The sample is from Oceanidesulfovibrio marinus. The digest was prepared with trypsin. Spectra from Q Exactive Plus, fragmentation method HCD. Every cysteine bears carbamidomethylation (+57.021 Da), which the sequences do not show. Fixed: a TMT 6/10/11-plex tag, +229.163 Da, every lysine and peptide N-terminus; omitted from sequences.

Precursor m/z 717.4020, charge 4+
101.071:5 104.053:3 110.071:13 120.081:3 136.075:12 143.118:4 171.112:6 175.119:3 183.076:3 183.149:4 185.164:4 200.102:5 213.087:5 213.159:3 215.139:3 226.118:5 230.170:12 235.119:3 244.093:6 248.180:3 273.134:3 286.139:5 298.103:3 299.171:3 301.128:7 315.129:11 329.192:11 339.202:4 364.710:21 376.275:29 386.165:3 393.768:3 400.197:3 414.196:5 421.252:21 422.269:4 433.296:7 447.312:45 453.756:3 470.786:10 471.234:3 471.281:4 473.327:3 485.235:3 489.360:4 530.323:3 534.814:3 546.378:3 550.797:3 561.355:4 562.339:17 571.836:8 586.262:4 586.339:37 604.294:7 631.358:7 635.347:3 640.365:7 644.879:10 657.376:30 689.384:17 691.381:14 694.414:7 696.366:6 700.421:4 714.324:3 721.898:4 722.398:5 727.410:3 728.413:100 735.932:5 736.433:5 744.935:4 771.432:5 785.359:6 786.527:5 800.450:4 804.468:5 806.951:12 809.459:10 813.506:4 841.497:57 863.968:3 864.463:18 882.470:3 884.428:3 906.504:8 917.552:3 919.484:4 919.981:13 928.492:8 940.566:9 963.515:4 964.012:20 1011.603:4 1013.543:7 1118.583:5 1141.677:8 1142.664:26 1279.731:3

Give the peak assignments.
m/z 376.28: y1
m/z 447.31: y2
m/z 562.34: y3
m/z 691.38: y4
m/z 804.47: y5
m/z 917.55: y6
m/z 1142.66: y8
m/z 571.84: y8²⁺
m/z 1279.73: y9
m/z 640.37: y9²⁺
m/z 721.90: y10²⁺
m/z 771.43: y11²⁺
m/z 806.95: y12²⁺
m/z 864.46: y13²⁺
m/z 928.49: y14²⁺
m/z 964.01: y15²⁺
m/z 1013.54: y16²⁺
m/z 586.34: b4
m/z 657.38: b5
m/z 728.41: b6
m/z 841.50: b7
m/z 940.57: b8
m/z 1011.60: b9
m/z 631.36: y9-H2O²⁺
m/z 919.48: y14-H2O²⁺
m/z 919.98: y14-NH3²⁺
m/z 700.42: a6
m/z 813.51: a7
m/z 143.12: internal-GI-CO
m/z 171.11: internal-GI
m/z 185.16: internal-IV-CO
m/z 200.10: internal-AQ
m/z 213.16: internal-IV
m/z 226.12: internal-PQ
m/z 235.12: internal-HP
m/z 244.09: internal-QD
m/z 273.13: internal-YH-CO
m/z 286.14: internal-GID
m/z 299.17: internal-VAQ
m/z 301.13: internal-YH
m/z 315.13: internal-AQD
m/z 339.20: internal-PQL
m/z 386.17: internal-AQDA
m/z 400.20: internal-VYH
m/z 414.20: internal-VAQD
m/z 471.23: internal-AVYH
m/z 101.07: imm Q
m/z 110.07: imm H
m/z 136.08: imm Y
m/z 230.17: whole tag
m/z 722.40: y10²⁺ isotope

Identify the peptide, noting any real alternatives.
AGIDAAIVAQDAVYHPQLIEN(deam)AK [99%]

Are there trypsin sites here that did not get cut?
Missed cleavages: none.

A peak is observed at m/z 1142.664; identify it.
m/z 1142.664, ion y8, the last 8 residues (PQLIENAK), charge 1+.